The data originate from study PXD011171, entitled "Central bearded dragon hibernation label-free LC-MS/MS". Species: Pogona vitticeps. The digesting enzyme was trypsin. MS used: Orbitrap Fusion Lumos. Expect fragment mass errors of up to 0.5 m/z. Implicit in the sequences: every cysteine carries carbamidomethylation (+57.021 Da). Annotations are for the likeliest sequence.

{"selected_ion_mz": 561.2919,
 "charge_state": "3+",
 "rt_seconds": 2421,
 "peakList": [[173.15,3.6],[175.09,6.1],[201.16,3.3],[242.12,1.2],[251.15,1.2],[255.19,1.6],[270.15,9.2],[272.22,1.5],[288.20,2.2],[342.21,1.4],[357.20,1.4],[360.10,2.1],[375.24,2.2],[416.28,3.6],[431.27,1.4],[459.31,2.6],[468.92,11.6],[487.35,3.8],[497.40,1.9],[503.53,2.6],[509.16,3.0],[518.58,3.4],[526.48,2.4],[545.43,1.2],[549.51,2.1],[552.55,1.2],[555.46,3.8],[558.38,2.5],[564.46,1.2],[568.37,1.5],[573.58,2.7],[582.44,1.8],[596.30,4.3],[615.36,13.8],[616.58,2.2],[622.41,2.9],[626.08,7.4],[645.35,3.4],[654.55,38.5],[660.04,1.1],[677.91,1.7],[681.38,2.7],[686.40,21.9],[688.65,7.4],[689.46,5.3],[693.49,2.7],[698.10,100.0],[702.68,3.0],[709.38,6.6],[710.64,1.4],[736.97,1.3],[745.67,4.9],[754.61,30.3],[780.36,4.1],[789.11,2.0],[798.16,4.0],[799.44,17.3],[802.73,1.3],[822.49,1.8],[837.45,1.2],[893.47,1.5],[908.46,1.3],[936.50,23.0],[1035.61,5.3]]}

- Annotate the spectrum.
    270.15 b3-H2O
  288.20 b3
  375.24 b4
  416.28 y4
  468.92 y10++
  487.35 y5
  558.38 y6
  615.36 y7
  626.08 y13++
  645.35 y14-H2O++
  654.55 y14++
  686.40 y8
  698.10 y15++
  754.61 y16++ or b17++
  798.16 y17++
  799.44 y9
  936.50 y10
  1035.61 y11

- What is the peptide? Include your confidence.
  SSLSGSQVHLAGAAGSPR
Chance of being right: 99%

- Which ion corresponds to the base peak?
  For m/z 698.10, the assignment is y15++: the last 15 residues (SGSQVHLAGAAGSPR), charge 2+.